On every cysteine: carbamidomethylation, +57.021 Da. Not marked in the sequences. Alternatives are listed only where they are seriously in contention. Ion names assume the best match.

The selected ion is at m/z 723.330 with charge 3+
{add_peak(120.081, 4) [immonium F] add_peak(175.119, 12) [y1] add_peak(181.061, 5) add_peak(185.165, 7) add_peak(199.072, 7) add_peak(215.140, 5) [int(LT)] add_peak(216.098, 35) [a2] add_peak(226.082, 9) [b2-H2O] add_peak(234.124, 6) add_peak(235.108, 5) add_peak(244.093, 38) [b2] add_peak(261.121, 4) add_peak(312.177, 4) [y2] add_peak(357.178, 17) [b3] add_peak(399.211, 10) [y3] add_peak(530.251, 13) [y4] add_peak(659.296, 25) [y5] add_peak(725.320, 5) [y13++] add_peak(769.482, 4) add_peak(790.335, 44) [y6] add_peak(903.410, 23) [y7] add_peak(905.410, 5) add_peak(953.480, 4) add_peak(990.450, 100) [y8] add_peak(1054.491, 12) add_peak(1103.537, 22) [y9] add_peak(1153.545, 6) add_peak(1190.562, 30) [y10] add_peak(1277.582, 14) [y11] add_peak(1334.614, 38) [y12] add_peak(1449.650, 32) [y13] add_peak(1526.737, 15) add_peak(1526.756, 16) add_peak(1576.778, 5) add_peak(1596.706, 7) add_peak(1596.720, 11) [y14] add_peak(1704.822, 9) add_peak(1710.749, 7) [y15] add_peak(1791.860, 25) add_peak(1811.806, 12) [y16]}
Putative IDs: {"NELTNFDGSSISLMEMSHR": "99%"}
Mods: none | Formula: C89H142N26O33S2 | Theoretical neutral mass: 2166.9674 Da | Intensity explained: 78% | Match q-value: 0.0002 | Neutral mass: 2166.968 Da | Order not fixed by the main ion series: N1-E2

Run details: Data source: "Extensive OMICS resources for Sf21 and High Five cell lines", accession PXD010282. Species listed for the study: Spodoptera frugiperda and Trichoplusia ni. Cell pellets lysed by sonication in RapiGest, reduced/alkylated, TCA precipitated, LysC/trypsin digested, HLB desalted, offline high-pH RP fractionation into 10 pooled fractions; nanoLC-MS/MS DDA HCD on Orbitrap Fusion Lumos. The sample: strain: High Five; material: cells; extract: tryptic peptides, high pH reversed-phase prefractionated; method: MaxQuant Andromeda peak list, HCD FTMS. The proteins had been digested by trypsin. Fragment peaks have been charge-reduced to 1+ wherever their charge could be determined.